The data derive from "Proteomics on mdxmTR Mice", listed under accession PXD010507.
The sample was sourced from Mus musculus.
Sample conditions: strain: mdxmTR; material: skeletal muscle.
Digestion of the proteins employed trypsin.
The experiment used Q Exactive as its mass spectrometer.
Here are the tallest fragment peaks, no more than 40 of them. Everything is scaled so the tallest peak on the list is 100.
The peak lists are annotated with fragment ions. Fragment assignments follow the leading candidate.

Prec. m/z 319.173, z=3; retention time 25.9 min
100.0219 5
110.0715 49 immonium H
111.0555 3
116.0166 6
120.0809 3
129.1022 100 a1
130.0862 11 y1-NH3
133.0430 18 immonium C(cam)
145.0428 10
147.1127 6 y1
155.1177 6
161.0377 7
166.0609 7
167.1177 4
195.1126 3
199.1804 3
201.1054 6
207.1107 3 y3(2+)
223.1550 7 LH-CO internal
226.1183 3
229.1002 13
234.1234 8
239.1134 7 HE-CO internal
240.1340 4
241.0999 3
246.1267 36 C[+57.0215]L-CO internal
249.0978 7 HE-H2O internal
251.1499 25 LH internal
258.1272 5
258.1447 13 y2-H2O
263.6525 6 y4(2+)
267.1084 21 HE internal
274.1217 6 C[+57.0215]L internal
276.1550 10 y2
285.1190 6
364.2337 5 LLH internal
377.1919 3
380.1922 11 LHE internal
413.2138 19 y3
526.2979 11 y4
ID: [+57.0215]-VC[+57.0215]LLHEK (0.70); something unlisted (0.30)